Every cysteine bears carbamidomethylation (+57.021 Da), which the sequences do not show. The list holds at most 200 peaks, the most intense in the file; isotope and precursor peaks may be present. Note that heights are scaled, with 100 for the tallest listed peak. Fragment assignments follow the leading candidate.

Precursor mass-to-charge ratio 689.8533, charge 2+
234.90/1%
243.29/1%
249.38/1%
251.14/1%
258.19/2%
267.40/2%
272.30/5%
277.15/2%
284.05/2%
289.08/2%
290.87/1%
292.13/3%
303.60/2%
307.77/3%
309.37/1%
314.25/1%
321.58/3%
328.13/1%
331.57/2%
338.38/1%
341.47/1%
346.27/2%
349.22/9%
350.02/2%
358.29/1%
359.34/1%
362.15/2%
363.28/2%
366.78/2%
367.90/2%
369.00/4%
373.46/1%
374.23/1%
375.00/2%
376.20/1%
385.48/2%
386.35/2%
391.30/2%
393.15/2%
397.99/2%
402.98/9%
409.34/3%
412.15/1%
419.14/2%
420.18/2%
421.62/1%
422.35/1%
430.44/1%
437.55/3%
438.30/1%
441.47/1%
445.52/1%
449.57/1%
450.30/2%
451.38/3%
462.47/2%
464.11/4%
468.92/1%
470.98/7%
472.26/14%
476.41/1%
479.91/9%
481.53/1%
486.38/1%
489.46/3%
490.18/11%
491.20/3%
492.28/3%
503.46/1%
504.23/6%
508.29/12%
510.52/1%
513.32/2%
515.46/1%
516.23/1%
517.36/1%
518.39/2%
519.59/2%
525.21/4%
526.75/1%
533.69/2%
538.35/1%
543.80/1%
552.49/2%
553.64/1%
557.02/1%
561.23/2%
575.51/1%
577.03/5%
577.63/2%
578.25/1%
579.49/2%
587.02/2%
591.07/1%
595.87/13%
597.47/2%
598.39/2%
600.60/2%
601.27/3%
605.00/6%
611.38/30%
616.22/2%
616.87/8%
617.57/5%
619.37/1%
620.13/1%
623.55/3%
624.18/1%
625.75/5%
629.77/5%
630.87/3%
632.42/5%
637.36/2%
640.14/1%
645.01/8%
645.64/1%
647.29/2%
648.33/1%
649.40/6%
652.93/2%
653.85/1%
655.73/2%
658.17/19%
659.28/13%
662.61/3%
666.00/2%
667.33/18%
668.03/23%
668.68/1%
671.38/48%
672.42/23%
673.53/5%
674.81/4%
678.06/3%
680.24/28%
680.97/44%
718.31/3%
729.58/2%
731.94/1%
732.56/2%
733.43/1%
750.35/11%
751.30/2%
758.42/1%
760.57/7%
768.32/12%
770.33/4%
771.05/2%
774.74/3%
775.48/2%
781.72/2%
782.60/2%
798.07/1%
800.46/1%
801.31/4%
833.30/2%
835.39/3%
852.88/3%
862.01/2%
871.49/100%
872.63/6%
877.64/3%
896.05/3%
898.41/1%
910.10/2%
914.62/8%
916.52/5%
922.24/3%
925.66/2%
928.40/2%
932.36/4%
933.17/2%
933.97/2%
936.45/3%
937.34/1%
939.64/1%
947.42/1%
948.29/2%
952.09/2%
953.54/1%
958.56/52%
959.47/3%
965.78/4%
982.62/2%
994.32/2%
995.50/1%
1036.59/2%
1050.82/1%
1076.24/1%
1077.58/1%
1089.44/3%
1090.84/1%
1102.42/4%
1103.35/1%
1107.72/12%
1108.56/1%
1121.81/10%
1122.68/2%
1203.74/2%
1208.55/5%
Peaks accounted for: [(272.30, "y2+ +PR"), (611.38, "y5+ +PEL"), (871.49, "y7+ +PY"), (958.56, "y8+ +S"), (479.91, "y8++"), (1208.55, "y10+ +SY"), (508.29, "b5+"), (768.32, "b7+ +PY"), (1107.72, "b10+ +PEL"), (595.87, "y10-H2O++"), (490.18, "b5-H2O+"), (750.35, "b7-H2O+"), (680.97, "precursor-H2O++"), (491.20, "b5-H2O+ M+1"), (751.30, "b7-H2O+ M+1"), (872.63, "y7+ M+1"), (959.47, "y8+ M+1"), (1108.56, "b10+ M+1")]
Candidates:
* VASYSPYPELPR 99%
Modified residues: none; Precursor mass error: -0.6 ppm; Intensity explained: 36%; Precursor neutral mass: 1377.692 Da

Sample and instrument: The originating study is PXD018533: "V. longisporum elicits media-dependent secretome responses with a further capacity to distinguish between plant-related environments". Species sampled: Verticillium longisporum. The study compares the secreted proteins (exoproteome) of the vascular plant pathogen Verticillium longisporum grown in different media, including non-plant media, pectin-rich simulated xylem medium and xylem sap extracted from Brassica napus. Pre-grown mycelium was shifted into each medium for four days, and supernatant proteins were analysed by gel-based label-free LC-MS/MS. Sample details: strain: Vl43; material: culture supernatant (exoproteome); medium: simulated xylem medium; time: 4 days in test medium after 4 days pre-culture. The digestion used trypsin. MS/MS on LTQ Orbitrap Velos, fragmentation by CID. The fragment scans are low resolution (about ±0.5 m/z).